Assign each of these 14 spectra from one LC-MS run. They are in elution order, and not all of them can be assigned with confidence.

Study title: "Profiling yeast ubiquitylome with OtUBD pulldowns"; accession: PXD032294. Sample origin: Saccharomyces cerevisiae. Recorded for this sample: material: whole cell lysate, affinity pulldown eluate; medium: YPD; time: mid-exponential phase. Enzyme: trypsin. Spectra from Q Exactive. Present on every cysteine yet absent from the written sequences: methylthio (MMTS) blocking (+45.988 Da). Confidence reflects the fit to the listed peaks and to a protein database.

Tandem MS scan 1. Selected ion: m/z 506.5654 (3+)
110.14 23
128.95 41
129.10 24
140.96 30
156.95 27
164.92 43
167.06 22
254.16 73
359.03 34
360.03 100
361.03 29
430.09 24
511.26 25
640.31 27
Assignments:
- 254.16: b(2) +RP
- 511.26: b(4) +QE
- 640.31: b(5) +E
- 129.10: y(1)-H2O
Candidate peptides:
1. RPQEEESDNNATK, probability 0.90
Matched intensity: 29%

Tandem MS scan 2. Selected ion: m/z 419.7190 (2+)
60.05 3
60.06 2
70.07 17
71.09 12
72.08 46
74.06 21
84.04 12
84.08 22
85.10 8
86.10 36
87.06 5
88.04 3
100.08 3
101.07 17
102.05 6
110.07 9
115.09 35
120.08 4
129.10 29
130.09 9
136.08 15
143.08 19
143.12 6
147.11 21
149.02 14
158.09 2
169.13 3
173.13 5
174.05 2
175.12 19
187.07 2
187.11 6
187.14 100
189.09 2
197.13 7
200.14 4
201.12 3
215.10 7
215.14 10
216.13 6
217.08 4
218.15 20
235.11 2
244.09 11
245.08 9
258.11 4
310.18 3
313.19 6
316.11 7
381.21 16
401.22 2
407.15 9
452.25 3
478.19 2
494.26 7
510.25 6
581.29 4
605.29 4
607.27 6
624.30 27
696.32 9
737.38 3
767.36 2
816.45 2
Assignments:
- 147.11: y(1) +K
- 218.15: y(2) +A
- 381.21: y(3) +Y
- 510.25: y(4) +E
- 624.30: y(5) +N
- 737.38: y(6) +L
- 215.14: b(2) +TL
- 129.10: y(1)-H2O
- 130.09: y(1)-NH3
- 200.14: y(2)-H2O
- 201.12: y(2)-NH3
- 607.27: y(5)-NH3
- 197.13: b(2)-H2O
- 74.06: a(1)
- 187.14: a(2)
- 235.11: YA internal
- 244.09: NE internal
- 407.15: NEY internal
- 478.19: NEYA internal
- 84.04: immonium E-H2O
- 84.08: immonium K-NH3
- 86.10: immonium L/I
- 87.06: immonium N
- 102.05: immonium E
- 136.08: immonium Y
Candidate peptides:
1. TLNEYAK, probability 0.99
Matched intensity: 56%

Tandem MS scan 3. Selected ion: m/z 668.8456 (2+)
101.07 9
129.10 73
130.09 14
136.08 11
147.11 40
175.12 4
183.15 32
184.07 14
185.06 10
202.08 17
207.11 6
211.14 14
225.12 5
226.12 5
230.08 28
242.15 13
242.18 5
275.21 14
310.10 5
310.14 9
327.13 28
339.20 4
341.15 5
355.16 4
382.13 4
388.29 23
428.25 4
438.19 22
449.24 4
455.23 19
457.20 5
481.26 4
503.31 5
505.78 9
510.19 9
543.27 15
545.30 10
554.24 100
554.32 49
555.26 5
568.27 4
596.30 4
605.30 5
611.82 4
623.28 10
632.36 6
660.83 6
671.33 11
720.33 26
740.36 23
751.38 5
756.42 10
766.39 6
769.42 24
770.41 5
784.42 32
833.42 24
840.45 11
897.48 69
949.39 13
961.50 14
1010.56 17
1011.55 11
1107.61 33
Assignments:
- 147.11: y(1) +K
- 275.21: y(2) +K
- 388.29: y(3) +I
- 503.31: y(4) +D
- 632.36: y(5) +E
- 769.42: y(6) +H
- 840.45: y(7) +A
- 897.48: y(8) +G
- 449.24: y(8)++
- 1010.56: y(9) +L
- 505.78: y(9)++
- 1107.61: y(10) +P
- 554.32: y(10)++
- 611.82: y(11)++ +D
- 230.08: b(2) +ND
- 327.13: b(3) +P
- 568.27: b(6) +LGA
- 949.39: b(9) +HED
- 129.10: y(1)-H2O
- 130.09: y(1)-NH3
- 545.30: y(10)-H2O++
- 310.10: b(3)-NH3
- 202.08: a(2)
- 183.15: PL-CO internal
- 211.14: PL internal
- 242.15: LGA internal
- 242.18: IK internal
- 339.20: PLGA internal
- 382.13: HED internal
- 605.30: PLGAHE internal
Candidate peptides:
1. NDPLGAHEDIKK, probability 0.99
Matched intensity: 56%

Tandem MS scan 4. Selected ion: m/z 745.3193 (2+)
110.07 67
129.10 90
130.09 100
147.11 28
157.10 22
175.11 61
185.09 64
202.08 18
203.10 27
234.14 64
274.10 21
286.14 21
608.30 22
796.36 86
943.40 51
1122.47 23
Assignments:
- 147.11: y(1) +K
- 234.14: y(2) +S
- 608.30: y(5) +NM[Oxidation]I
- 796.36: y(7) +GM
- 943.40: y(8) +M[Oxidation]
- 203.10: b(2) +TT
- 129.10: y(1)-H2O
- 130.09: y(1)-NH3
- 185.09: b(2)-H2O
- 286.14: b(3)-H2O
- 175.11: a(2)
- 274.10: TGD internal
Candidate peptides:
1. TTTGDAM[Oxidation]GMNM[Oxidation]ISK, probability 0.80
2. TTTGDAM[Oxidation]GM[Oxidation]NMISK, probability 0.05
Localization is not certain.

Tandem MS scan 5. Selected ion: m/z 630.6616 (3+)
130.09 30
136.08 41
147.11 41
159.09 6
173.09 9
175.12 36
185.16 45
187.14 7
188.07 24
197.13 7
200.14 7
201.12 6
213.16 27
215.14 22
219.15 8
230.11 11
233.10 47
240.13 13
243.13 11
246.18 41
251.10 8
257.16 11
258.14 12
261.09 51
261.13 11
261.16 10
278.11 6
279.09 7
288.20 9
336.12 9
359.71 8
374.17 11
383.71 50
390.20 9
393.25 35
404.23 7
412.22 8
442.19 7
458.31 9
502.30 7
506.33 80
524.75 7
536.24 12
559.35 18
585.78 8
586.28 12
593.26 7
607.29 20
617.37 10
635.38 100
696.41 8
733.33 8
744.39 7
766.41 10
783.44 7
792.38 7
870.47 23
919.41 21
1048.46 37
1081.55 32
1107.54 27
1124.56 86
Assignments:
- 147.11: y(1) +K
- 187.14: y(3)++ +LL
- 635.38: y(5) +DF
- 766.41: y(6) +M
- 383.71: y(6)++
- 261.16: b(2) +FL
- 1124.56: b(10)
- 130.09: y(1)-NH3
- 617.37: y(5)-H2O
- 1107.54: b(10)-NH3
- 412.22: NPSL internal
Candidate peptides:
1. FLTHVDNPSLMDFLLK, probability 0.65

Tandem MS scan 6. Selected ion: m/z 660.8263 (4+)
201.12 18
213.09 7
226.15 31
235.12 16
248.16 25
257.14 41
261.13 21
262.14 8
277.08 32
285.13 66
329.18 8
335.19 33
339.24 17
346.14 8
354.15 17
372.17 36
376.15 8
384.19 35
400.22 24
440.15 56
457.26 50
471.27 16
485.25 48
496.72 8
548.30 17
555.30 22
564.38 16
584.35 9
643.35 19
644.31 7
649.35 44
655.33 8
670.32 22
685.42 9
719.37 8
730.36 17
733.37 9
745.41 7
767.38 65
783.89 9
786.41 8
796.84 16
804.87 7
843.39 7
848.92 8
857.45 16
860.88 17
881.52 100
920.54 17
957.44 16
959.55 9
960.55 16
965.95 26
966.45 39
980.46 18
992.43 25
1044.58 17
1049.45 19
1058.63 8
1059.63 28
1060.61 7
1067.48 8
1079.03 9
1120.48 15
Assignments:
- 248.16: y(2) +TK
- 335.19: y(3) +S
- 548.30: y(5) +NV
- 649.35: y(6) +T
- 786.41: y(7) +H
- 992.43: y(9) +GC
- 496.72: y(9)++
- 1120.48: y(11) +GA
- 796.84: y(15)++
- 860.88: y(16)++ +K
- 965.95: y(18)++ +PL
- 201.12: b(2) +IS
- 485.25: b(4) +FH
- 920.54: b(8)
- 957.44: y(18)-NH3++
- 457.26: a(4)
- 339.24: KPL internal
- 354.15: SFH-H2O internal
- 372.17: SFH internal
- 564.38: PKPLK internal
- 966.45: y(18)++ M+1
Candidate peptides:
1. ISFHPKPLKGDWNGAGCHTNVSTK, probability 0.99
Matched intensity: 37%

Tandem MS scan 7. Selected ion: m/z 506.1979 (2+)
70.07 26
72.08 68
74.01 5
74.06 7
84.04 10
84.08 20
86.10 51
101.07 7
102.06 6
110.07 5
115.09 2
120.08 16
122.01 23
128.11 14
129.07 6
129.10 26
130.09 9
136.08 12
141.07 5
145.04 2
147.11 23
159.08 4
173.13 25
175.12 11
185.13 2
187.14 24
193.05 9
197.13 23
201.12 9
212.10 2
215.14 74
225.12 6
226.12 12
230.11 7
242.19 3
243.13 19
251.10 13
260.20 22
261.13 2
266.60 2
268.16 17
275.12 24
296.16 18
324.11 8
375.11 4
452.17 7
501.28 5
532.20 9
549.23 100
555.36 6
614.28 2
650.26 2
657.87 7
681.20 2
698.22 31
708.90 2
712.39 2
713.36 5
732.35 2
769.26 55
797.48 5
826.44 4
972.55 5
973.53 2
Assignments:
- 175.12: y(1) +R
- 324.11: y(2) +C
- 452.17: y(3) +Q
- 549.23: y(4) +P
- 275.12: y(4)++
- 698.22: y(5) +C
- 769.26: y(6) +A
- 243.13: b(2) +EL
- 532.20: y(4)-NH3
- 266.60: y(4)-NH3++
- 681.20: y(5)-NH3
- 225.12: b(2)-H2O
- 296.16: b(3)-H2O
- 102.06: a(1)
- 215.14: a(2)
- 185.13: LA internal
- 226.12: PQ internal
- 375.11: CPQ internal
- 70.07: immonium P
- 84.04: immonium E-H2O
- 86.10: immonium L/I
- 101.07: immonium Q
Candidate peptides:
1. ELACPQCR, probability 0.99
Matched intensity: 52%

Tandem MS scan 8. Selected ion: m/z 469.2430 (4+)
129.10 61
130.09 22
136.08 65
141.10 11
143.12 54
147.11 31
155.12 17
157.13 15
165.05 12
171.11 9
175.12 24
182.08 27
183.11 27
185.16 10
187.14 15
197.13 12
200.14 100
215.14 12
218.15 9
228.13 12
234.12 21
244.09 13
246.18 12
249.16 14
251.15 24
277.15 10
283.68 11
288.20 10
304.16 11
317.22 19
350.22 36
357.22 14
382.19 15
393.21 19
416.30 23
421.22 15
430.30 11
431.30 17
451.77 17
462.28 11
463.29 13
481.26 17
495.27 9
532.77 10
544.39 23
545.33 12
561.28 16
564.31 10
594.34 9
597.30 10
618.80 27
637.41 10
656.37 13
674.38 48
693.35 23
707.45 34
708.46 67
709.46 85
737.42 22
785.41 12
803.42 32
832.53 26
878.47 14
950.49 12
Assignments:
- 147.11: y(1) +K
- 416.30: y(3) +IR
- 545.33: y(4) +E
- 674.38: y(5) +E
- 803.42: y(6) +E
- 950.49: y(7) +F
- 532.77: y(8)++ +N
- 597.30: y(9)++ +E
- 350.22: b(3) +VLH
- 481.26: b(4) +M
- 594.34: b(5) +L
- 129.10: y(1)-H2O
- 130.09: y(1)-NH3
- 200.14: y(3)-NH3++
- 656.37: y(5)-H2O
- 785.41: y(6)-H2O
- 393.21: y(6)-H2O++
- 185.16: a(2)
- 382.19: LHM internal
Candidate peptides:
1. VLHMLSENFEEEIRK, probability 0.99
Matched intensity: 34%

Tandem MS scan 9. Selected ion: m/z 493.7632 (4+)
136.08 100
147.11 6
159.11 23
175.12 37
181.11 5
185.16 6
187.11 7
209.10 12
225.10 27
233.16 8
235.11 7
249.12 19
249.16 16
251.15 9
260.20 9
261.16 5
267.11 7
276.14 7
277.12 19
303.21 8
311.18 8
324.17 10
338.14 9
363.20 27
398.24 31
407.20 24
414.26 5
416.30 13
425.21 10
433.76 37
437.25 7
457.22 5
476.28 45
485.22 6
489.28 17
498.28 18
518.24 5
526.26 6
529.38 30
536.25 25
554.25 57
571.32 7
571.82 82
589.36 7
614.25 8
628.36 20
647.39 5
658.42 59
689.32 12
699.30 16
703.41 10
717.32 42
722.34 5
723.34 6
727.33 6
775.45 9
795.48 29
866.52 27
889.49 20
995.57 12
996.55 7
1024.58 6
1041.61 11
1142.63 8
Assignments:
- 175.12: y(1) +R
- 303.21: y(2) +K
- 416.30: y(3) +I
- 529.38: y(4) +I
- 658.42: y(5) +E
- 795.48: y(6) +H
- 398.24: y(6)++
- 866.52: y(7) +A
- 433.76: y(7)++
- 995.57: y(8) +E
- 498.28: y(8)++
- 1142.63: y(9) +F
- 571.82: y(9)++
- 628.36: y(10)++ +I
- 225.10: b(2) +HS
- 324.17: b(3) +V
- 425.21: b(4) +T
- 554.25: b(5) +E
- 717.32: b(6) +Y
- 489.28: y(8)-H2O++
- 407.20: b(4)-H2O
- 536.25: b(5)-H2O
- 699.30: b(6)-H2O
- 526.26: a(5)
- 689.32: a(6)
- 159.11: SV-CO internal
- 181.11: AH-CO internal
- 187.11: SV internal
- 209.10: AH internal
- 233.16: IF-CO internal
- 249.12: FE-CO internal
- 261.16: IF internal
- 267.11: HE internal
- 277.12: FE internal
- 338.14: EAH internal
- 136.08: immonium Y
Candidate peptides:
1. HSVTEYIFEAHEIIKR, probability 0.99
Matched intensity: 76%

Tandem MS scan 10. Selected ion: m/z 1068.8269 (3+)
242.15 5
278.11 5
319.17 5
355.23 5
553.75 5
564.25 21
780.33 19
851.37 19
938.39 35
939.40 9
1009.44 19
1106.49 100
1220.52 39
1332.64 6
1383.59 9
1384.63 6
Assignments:
- 319.17: y(3) +SGR
- 564.25: y(5) +NM
- 780.33: y(7) +TD
- 851.37: y(8) +A
- 938.39: y(9) +S
- 1009.44: y(10) +A
- 1106.49: y(11) +P
- 553.75: y(11)++
- 1220.52: y(12) +N
- 1383.59: y(13) +Y
- 242.15: b(2) +QL
- 355.23: b(3) +L
- 278.11: YN internal
Candidate peptides:
1. QLLDDEKIFSQTTNSTYNPASATDNMSGR, probability 0.90
Matched intensity: 93%

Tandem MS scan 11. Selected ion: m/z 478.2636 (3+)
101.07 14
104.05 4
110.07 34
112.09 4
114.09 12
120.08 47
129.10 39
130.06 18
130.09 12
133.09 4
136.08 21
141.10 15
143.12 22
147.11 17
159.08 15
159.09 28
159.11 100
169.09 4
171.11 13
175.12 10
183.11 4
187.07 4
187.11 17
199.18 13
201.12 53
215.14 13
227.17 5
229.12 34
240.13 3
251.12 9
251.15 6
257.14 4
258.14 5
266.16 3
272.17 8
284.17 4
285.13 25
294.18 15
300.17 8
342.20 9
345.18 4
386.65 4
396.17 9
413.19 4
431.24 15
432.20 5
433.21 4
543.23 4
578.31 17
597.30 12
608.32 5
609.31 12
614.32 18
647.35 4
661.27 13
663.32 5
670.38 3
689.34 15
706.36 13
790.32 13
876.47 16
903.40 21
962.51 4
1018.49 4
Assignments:
- 147.11: y(1) +K
- 294.18: y(2) +F
- 431.24: y(3) +H
- 578.31: y(4) +F
- 706.36: y(5) +Q
- 876.47: y(7) +GL
- 258.14: b(2) +KE
- 614.32: b(5) +LWG
- 129.10: y(1)-H2O
- 130.09: y(1)-NH3
- 689.34: y(5)-NH3
- 240.13: b(2)-H2O
- 597.30: b(5)-NH3
- 413.19: QFH internal
- 432.20: FHF internal
- 101.07: immonium Q
- 110.07: immonium H
- 120.08: immonium F
- 159.09: immonium W
Candidate peptides:
1. KELWGLQFHFK, probability 0.99
Matched intensity: 37%

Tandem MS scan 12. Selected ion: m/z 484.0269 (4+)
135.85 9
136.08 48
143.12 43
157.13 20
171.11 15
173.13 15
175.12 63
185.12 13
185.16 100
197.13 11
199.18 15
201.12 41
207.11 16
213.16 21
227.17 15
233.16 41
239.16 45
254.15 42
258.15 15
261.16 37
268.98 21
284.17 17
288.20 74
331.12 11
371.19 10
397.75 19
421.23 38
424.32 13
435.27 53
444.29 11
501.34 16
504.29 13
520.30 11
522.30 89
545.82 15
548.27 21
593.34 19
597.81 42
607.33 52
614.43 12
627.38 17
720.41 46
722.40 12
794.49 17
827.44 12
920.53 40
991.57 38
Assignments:
- 284.17: y(2) +HK
- 421.23: y(3) +H
- 520.30: y(4) +V
- 607.33: y(5) +S
- 720.41: y(6) +L
- 920.53: y(8) +SI
- 545.82: y(10)++ +VA
- 213.16: b(2) +VI
- 185.16: a(2)
- 258.15: ISG internal
Candidate peptides:
1. VISGSSAGAIVASILSVHHK, probability 0.90
Matched intensity: 26%

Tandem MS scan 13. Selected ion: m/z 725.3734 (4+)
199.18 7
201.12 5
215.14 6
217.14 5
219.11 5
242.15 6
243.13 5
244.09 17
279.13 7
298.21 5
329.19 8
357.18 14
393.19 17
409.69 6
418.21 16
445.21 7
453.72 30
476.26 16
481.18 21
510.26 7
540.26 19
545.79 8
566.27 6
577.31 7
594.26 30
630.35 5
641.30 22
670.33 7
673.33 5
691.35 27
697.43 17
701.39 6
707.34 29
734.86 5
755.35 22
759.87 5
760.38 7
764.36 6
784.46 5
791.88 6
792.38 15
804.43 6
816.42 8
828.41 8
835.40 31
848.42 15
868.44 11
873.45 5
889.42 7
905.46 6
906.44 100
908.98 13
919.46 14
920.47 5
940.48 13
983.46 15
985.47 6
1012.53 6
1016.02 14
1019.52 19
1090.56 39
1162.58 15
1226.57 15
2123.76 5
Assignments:
- 393.19: y(3) +AM[Oxidation]R
- 540.26: y(4) +F
- 641.30: y(5) +T
- 755.35: y(6) +N
- 983.46: y(8) +DI
- 1226.57: y(10) +DK
- 670.33: y(11)++ +L
- 791.88: y(13)++ +DQ
- 848.42: y(14)++ +L
- 940.48: y(16)++ +AL
- 481.18: b(4)
- 594.26: b(5) +I
- 707.34: b(6) +I
- 835.40: b(7) +Q
- 418.21: b(7)++
- 906.44: b(8) +A
- 453.72: b(8)++
- 1019.52: b(9) +I
- 510.26: b(9)++
- 1090.56: b(10) +A
- 545.79: b(10)++
- 1016.02: b(18)++
- 329.19: y(3)-CH4SO
- 476.26: y(4)-CH4SO
- 577.31: y(5)-CH4SO
- 691.35: y(6)-CH4SO
- 804.43: y(7)-CH4SO
- 919.46: y(8)-CH4SO
- 1162.58: y(10)-CH4SO
- 816.42: y(14)-CH4SO++
- 409.69: b(7)-NH3++
- 889.42: b(8)-NH3
- 445.21: b(8)-NH3++
- 566.27: a(5)
- 219.11: FA internal
- 242.15: IQ internal
- 244.09: DQ internal
- 298.21: IAL internal
- 357.18: LDQ internal
Candidate peptides:
1. NDNHIIQAIALLDQLDKDINTFAM[Oxidation]R, probability 0.99
Matched intensity: 79%

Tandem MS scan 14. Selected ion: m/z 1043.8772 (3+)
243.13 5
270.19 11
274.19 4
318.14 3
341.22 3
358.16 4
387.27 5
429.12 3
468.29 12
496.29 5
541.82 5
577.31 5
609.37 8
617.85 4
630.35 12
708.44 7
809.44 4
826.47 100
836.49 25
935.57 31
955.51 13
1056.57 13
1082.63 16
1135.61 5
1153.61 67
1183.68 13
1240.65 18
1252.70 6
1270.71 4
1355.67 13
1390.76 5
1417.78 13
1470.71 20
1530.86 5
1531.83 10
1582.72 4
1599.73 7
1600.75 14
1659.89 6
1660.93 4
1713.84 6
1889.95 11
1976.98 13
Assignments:
- 274.19: y(2) +VR
- 387.27: y(3) +L
- 630.35: y(5) +NE
- 826.47: y(7) +PV
- 955.51: y(8) +E
- 1056.57: y(9) +T
- 1153.61: y(10) +P
- 577.31: y(10)++
- 1240.65: y(11) +S
- 1355.67: y(12) +D
- 1470.71: y(13) +D
- 1599.73: y(14) +E
- 270.19: b(2) +RI
- 496.29: b(4) +PE
- 609.37: b(5) +I
- 708.44: b(6) +V
- 836.49: b(7) +Q
- 935.57: b(8) +V
- 468.29: b(8)++
- 1082.63: b(9) +F
- 541.82: b(9)++
- 1183.68: b(10) +T
- 1270.71: b(11) +S
- 1417.78: b(12) +F
- 1530.86: b(13) +L
- 1659.89: b(14) +E
- 1889.95: b(16) +DD
- 1976.98: b(17) +S
- 809.44: y(7)-NH3
- 1135.61: y(10)-H2O
- 1582.72: y(14)-NH3
- 1252.70: b(11)-H2O
- 243.13: EI internal
- 341.22: IVQ internal
- 358.16: LED internal
Candidate peptides:
1. RIPEIVQVFTSFLEDDSPTEPVNELVR, probability 0.99
Matched intensity: 91%